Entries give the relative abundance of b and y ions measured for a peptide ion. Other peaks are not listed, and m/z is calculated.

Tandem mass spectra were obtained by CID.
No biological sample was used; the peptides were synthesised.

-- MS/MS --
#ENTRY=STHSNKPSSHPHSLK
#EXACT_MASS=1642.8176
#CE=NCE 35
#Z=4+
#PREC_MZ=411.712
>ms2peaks
147.113 : 6 <y1>
189.087 : 7 <b2>
207.093 : 1 <b4 2+>
242.648 : 4 <y4 2+>
260.197 : 1 <y2>
264.114 : 3 <b5 2+>
280.472 : 1 <b8 3+>
291.174 : 100 <y5 2+>
298.159 : 1 <y8 3+>
309.482 : 2 <b9 3+>
326.146 : 6 <b3>
328.162 : 6 <b6 2+>
330.510 : 39 <y9 3+>
347.229 : 7 <y3>
355.169 : 8 <b10 3+>
359.703 : 2 <y6 2+>
373.209 : 9 <y10 3+>
387.520 : 20 <b11 3+>
403.219 : 86 <y7 2+>
420.204 : 2 <b8 2+>
433.206 : 5 <b12 3+>
440.234 : 29 <y12 3+>
446.735 : 10 <y8 2+>
484.288 : 7 <y4>
485.920 : 99 <y13 3+>
495.262 : 56 <y9 2+>
499.911 : 19 <b14 3+>
519.602 : 5 <y14 3+>
527.221 : 3 <b5>
532.249 : 37 <b10 2+>
559.309 : 2 <y10 2+>
581.341 : 10 <y5>
616.331 : 1 <y11 2+>
649.305 : 3 <b12 2+>
655.316 : 9 <b6>
659.847 : 3 <y12 2+>
692.821 : 2 <b13 2+>
718.399 : 1 <y6>
805.432 : 1 <y7>
839.401 : 1 <b8>
926.433 : 1 <b9>

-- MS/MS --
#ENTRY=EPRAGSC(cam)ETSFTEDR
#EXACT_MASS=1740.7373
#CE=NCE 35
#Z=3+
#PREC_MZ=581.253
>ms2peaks
175.119 : 2 <y1>
227.103 : 1 <b2>
227.624 : 1 <b4 2+>
256.135 : 1 <b5 2+>
260.622 : 1 <y4 2+>
290.146 : 10 <y2>
334.156 : 8 <y5 2+>
377.672 : 5 <y6 2+>
379.666 : 1 <b7 2+>
383.204 : 1 <b3>
419.188 : 21 <y3>
428.196 : 10 <y7 2+>
444.187 : 6 <b8 2+>
492.717 : 2 <y8 2+>
494.711 : 15 <b9 2+>
511.262 : 22 <b5>
520.236 : 100 <y4>
538.227 : 17 <b10 2+>
572.732 : 25 <y9 2+>
598.294 : 2 <b6>
611.761 : 14 <b11 2+>
616.248 : 3 <y10 2+>
644.759 : 7 <y11 2+>
662.285 : 4 <b12 2+>
667.305 : 55 <y5>
726.807 : 3 <b13 2+>
754.337 : 43 <y6>
758.325 : 3 <b7>
758.328 : 3 <y13 2+>
784.320 : 1 <b14 2+>
806.855 : 8 <y14 2+>
855.384 : 18 <y7>
887.368 : 2 <b8>
984.427 : 4 <y8>
988.415 : 2 <b9>
1075.447 : 1 <b10>
1222.516 : 1 <b11>

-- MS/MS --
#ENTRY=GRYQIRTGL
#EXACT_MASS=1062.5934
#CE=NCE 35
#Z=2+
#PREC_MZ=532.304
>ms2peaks
189.123 : 9 <y2>
214.130 : 18 <b2>
253.130 : 5 <b4 2+>
280.182 : 1 <y5 2+>
290.171 : 12 <y3>
344.211 : 3 <y6 2+>
377.193 : 14 <b3>
387.722 : 69 <b6 2+>
425.743 : 8 <y7 2+>
438.246 : 18 <b7 2+>
446.272 : 62 <y4>
466.757 : 50 <b8 2+>
503.793 : 19 <y8 2+>
505.252 : 30 <b4>
559.356 : 49 <y5>
618.336 : 31 <b5>
687.415 : 40 <y6>
774.437 : 1 <b6>
850.478 : 100 <y7>
875.485 : 1 <b7>
932.506 : 2 <b8>

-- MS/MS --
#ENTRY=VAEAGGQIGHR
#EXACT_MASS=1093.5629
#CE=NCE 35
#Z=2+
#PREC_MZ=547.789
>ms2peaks
171.113 : 11 <b2>
175.119 : 9 <y1>
300.155 : 19 <b3>
305.675 : 1 <y5 2+>
312.178 : 14 <y2>
334.185 : 1 <y6 2+>
362.696 : 16 <y7 2+>
369.199 : 57 <y3>
371.193 : 14 <b4>
398.215 : 43 <y8 2+>
428.214 : 8 <b5>
462.736 : 78 <y9 2+>
482.283 : 27 <y4>
485.235 : 9 <b6>
498.254 : 76 <y10 2+>
610.342 : 13 <y5>
613.294 : 10 <b7>
667.363 : 38 <y6>
724.385 : 100 <y7>
726.378 : 22 <b8>
783.400 : 8 <b9>
795.422 : 54 <y8>
920.458 : 20 <b10>
924.465 : 26 <y9>
995.502 : 3 <y10>

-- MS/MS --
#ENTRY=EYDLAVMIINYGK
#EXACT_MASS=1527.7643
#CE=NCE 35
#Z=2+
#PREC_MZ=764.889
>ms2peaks
293.113 : 2 <b2>
354.208 : 1 <y6 2+>
367.198 : 10 <y3>
408.140 : 5 <b3>
469.262 : 1 <y8 2+>
481.241 : 54 <y4>
521.224 : 4 <b4>
561.323 : 4 <y10 2+>
592.261 : 25 <b5>
594.325 : 48 <y5>
691.330 : 41 <b6>
700.368 : 3 <y12 2+>
707.409 : 44 <y6>
822.370 : 19 <b7>
838.449 : 100 <y7>
935.454 : 28 <b8>
937.518 : 66 <y8>
1008.555 : 47 <y9>
1048.538 : 36 <b9>
1121.639 : 5 <y10>
1162.581 : 8 <b10>
1236.666 : 8 <y11>
1325.645 : 11 <b11>
1382.666 : 4 <b12>
1399.729 : 1 <y12>

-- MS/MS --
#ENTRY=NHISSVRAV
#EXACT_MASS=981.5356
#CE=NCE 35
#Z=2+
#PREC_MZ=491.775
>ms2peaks
189.123 : 3 <y2>
252.109 : 59 <b2>
266.166 : 1 <y5 2+>
270.132 : 1 <b5 2+>
345.224 : 5 <y3>
365.193 : 45 <b3>
366.224 : 8 <y7 2+>
397.717 : 7 <b7 2+>
433.236 : 12 <b8 2+>
434.754 : 24 <y8 2+>
444.293 : 5 <y4>
452.225 : 7 <b4>
531.325 : 11 <y5>
539.257 : 1 <b5>
618.357 : 100 <y6>
638.326 : 1 <b6>
731.441 : 73 <y7>
794.427 : 1 <b7>
865.464 : 1 <b8>
868.500 : 1 <y8>

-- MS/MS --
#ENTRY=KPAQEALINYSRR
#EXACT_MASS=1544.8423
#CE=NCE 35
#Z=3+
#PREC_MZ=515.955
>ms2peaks
166.114 : 1 <y2 2+>
175.119 : 1 <y1>
213.129 : 1 <b4 2+>
226.155 : 2 <b2>
291.161 : 1 <y4 2+>
297.192 : 1 <b3>
313.169 : 1 <b6 2+>
331.220 : 1 <y2>
348.183 : 1 <y5 2+>
369.711 : 1 <b7 2+>
404.725 : 1 <y6 2+>
418.252 : 1 <y3>
425.251 : 1 <b4>
426.253 : 1 <b8 2+>
461.267 : 1 <y7 2+>
483.274 : 1 <b9 2+>
496.785 : 5 <y8 2+>
554.293 : 1 <b5>
561.307 : 2 <y9 2+>
581.315 : 1 <y4>
608.322 : 1 <b11 2+>
625.330 : 8 <b6>
625.336 : 8 <y10 2+>
660.855 : 20 <y11 2+>
686.373 : 2 <b12 2+>
695.358 : 1 <y5>
709.381 : 100 <y12 2+>
738.414 : 1 <b7>
808.442 : 1 <y6>
851.499 : 1 <b8>
965.541 : 1 <b9>
992.564 : 1 <y8>
1128.605 : 1 <b10>
1215.637 : 1 <b11>

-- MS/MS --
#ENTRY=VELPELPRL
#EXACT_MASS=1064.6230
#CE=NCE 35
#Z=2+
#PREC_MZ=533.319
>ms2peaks
229.118 : 40 <b2>
288.203 : 1 <y2>
314.195 : 1 <y5 2+>
342.202 : 33 <b3>
362.721 : 27 <y6 2+>
385.256 : 10 <y3>
419.263 : 64 <y7 2+>
439.255 : 1 <b4>
467.771 : 1 <b8 2+>
483.785 : 1 <y8 2+>
498.340 : 4 <y4>
568.298 : 1 <b5>
627.382 : 3 <y5>
681.382 : 6 <b6>
724.435 : 100 <y6>
778.435 : 1 <b7>
837.519 : 22 <y7>
934.536 : 1 <b8>
966.562 : 1 <y8>

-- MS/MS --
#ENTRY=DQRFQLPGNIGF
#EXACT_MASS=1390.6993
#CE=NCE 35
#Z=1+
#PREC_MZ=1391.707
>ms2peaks
400.194 : 1 <b3>
450.235 : 1 <y4>
507.256 : 1 <y5>
547.262 : 1 <b4>
604.309 : 4 <y6>
675.321 : 1 <b5>
717.393 : 1 <y7>
788.405 : 2 <b6>
845.452 : 1 <y8>
885.458 : 1 <b7>
942.479 : 1 <b8>
992.520 : 1 <y9>
1056.522 : 2 <b9>
1148.621 : 2 <y10>
1169.606 : 1 <b10>
1226.628 : 2 <b11>
1276.680 : 100 <y11>

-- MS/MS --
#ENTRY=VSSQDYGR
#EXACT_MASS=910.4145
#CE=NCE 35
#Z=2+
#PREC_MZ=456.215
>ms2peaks
175.119 : 29 <y1>
187.108 : 54 <b2>
232.140 : 17 <y2>
274.140 : 8 <b3>
319.648 : 9 <y5 2+>
363.164 : 73 <y6 2+>
395.204 : 43 <y3>
402.198 : 34 <b4>
406.680 : 35 <y7 2+>
510.231 : 45 <y4>
517.225 : 33 <b5>
638.289 : 19 <y5>
680.289 : 7 <b6>
725.321 : 100 <y6>
737.310 : 12 <b7>
812.353 : 36 <y7>

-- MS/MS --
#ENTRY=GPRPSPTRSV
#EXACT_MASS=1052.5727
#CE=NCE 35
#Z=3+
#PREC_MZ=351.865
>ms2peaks
118.086 : 1 <y1>
155.081 : 3 <b2>
156.095 : 2 <b3 2+>
181.113 : 1 <y3 2+>
204.621 : 4 <b4 2+>
205.118 : 4 <y2>
231.637 : 1 <y4 2+>
248.137 : 100 <b5 2+>
280.164 : 69 <y5 2+>
296.664 : 30 <b6 2+>
311.183 : 12 <b3>
323.680 : 4 <y6 2+>
347.188 : 16 <b7 2+>
361.219 : 6 <y3>
372.206 : 1 <y7 2+>
408.235 : 2 <b4>
425.238 : 6 <b8 2+>
450.257 : 6 <y8 2+>
462.267 : 21 <y4>
468.754 : 17 <b9 2+>
495.267 : 65 <b5>
498.783 : 1 <y9 2+>
559.320 : 14 <y5>
592.320 : 1 <b6>
646.352 : 1 <y6>

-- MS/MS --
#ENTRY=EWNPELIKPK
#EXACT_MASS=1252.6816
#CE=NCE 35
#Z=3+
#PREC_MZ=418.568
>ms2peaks
122.586 : 1 <y2 2+>
147.113 : 1 <y1>
186.634 : 1 <y3 2+>
243.176 : 2 <y4 2+>
244.166 : 8 <y2>
316.129 : 2 <b2>
364.239 : 11 <y6 2+>
372.261 : 8 <y3>
412.766 : 39 <y7 2+>
430.172 : 1 <b3>
469.787 : 100 <y8 2+>
485.345 : 18 <y4>
505.769 : 1 <b8 2+>
527.225 : 1 <b4>
562.827 : 1 <y9 2+>
598.429 : 66 <y5>
656.267 : 3 <b5>
727.471 : 12 <y6>
769.352 : 1 <b6>
824.524 : 1 <y7>